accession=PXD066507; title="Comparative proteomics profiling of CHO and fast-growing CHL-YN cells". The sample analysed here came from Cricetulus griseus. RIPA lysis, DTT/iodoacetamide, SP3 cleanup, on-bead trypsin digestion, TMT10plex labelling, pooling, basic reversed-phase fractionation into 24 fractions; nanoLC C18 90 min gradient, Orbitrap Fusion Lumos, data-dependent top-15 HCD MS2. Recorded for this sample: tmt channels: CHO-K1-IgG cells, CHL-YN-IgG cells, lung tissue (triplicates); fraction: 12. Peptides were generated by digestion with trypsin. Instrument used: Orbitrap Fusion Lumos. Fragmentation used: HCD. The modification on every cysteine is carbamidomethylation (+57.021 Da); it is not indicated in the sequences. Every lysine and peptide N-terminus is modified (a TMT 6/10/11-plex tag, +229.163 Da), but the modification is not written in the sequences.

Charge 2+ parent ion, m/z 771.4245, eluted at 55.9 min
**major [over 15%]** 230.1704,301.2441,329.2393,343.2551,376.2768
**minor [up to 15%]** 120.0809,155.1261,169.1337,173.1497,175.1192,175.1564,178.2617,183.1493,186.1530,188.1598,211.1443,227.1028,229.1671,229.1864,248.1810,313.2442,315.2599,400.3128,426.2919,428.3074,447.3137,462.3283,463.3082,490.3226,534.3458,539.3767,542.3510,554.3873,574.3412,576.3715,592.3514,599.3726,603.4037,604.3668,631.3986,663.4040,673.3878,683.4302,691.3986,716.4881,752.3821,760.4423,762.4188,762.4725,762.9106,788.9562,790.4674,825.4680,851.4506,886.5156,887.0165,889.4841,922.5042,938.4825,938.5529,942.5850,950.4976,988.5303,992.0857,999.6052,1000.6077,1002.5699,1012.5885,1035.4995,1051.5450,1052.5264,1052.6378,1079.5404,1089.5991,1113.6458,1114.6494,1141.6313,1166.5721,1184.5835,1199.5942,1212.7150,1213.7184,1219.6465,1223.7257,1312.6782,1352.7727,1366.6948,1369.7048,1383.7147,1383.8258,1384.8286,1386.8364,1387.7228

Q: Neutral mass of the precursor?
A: 1540.834 Da, which is the difference m/z − 1.00728 multiplied by 2.

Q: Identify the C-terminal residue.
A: Residue: lysine (K).

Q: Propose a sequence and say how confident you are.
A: LFNSVCESK (prob. 0.99)

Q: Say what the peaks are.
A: immonium F at 120.0809 | whole tag at 230.1704 | a1 at 315.2599 | b1 at 343.2551 | y1 at 376.2768 | a2 at 462.3283 | y2 at 463.3082 | b2 at 490.3226 | y3-H2O at 574.3412 | a3 at 576.3715 | y3 at 592.3514 | b3 at 604.3668 | a4 at 663.4040 | b4-H2O at 673.3878 | b4 at 691.3986 | y4 at 752.3821 | precursor-H2O^2+ at 762.4188 | a5 at 762.4725 | precursor-NH3^2+ at 762.9106 | b5 at 790.4674 | y5 at 851.4506 | a6 at 922.5042 | y6 at 938.4825 | b6 at 950.4976 | y7-NH3 at 1035.4995 | a7 at 1051.5450 | y7 at 1052.5264 | b7 at 1079.5404 | b8 at 1166.5721 | y8 at 1199.5942
Further peaks fit a co-eluting peptide: VPIPVKESIEEPSAK, 3+, precursor 770.80. Ions: b2 at 426.2919 | y2 at 447.3137 | y3 at 534.3458 | b3 at 539.3767 | y4 at 631.3986 | y5 at 760.4423 | y6 at 889.4841 | y7 at 1002.5699 | y8 at 1089.5991